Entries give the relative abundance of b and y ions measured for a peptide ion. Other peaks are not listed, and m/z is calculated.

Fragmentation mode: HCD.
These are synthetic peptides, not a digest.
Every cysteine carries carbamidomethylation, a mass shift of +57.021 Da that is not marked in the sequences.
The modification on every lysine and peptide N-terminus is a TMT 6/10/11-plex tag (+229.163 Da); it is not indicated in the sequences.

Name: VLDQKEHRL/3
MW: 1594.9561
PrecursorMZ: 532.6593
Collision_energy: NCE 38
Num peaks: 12
288.203 43 y2
329.239 195 b1
425.262 630 y3
442.323 109 b2
520.314 869 y6^2
521.837 174 b5^2
554.305 65 y4
557.350 803 b3
577.828 109 y7^2
586.358 999 b6^2
634.370 174 y8^2
654.887 304 b7^2

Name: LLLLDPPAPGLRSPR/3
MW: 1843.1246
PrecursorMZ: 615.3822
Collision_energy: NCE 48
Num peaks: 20
175.119 200 y1
272.172 130 y2
314.698 10 y5^2
343.254 999 b1
359.204 130 y3
391.735 340 y7^2
427.254 110 y8^2
456.338 809 b2
475.780 490 y9^2
515.305 50 y4
524.307 410 y10^2
569.422 440 b3
628.389 10 y5
682.506 80 b4
685.410 10 y6
782.463 90 y7
797.533 250 b5
853.500 40 y8
950.553 60 y9
1047.606 20 y10

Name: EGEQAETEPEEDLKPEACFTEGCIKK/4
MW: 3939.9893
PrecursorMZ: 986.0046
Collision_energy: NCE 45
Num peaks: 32
359.213 500 b1
367.270 20 y2^2
376.276 500 y1
416.234 270 b2
423.812 30 y3^2
503.828 20 y4^2
532.339 90 y5^2
545.277 919 b3
596.860 30 y6^2
647.384 30 y7^2
673.335 999 b4
720.918 20 y8^2
733.534 240 y2
744.373 599 b5
790.116 10 y14^3
800.933 30 y9^2
836.452 20 y10^2
846.618 80 y3
873.415 609 b6
949.499 40 y12^2
974.463 260 b7
1006.648 40 y4
1022.510 20 b14^2
1063.670 130 y5
1103.505 310 b8
1192.712 50 y6
1200.558 10 b9
1293.760 70 y7
1329.601 30 b10
1440.828 20 y8
1573.670 60 b12
1897.992 10 y12

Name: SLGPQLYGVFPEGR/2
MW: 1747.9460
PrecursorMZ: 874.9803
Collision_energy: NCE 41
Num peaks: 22
175.119 280 y1
232.140 649 y2
317.202 999 b1
361.183 30 y3
430.286 360 b2
458.236 330 y4
487.308 420 b3
584.361 20 b4
605.304 140 y5
704.373 40 y6
712.419 400 b5
761.394 130 y7
825.503 180 b6
924.457 110 y8
988.567 70 b7
1037.542 60 y9
1045.588 140 b8
1144.656 40 b9
1165.600 20 y10
1262.653 70 y11
1319.674 100 y12
1432.758 30 y13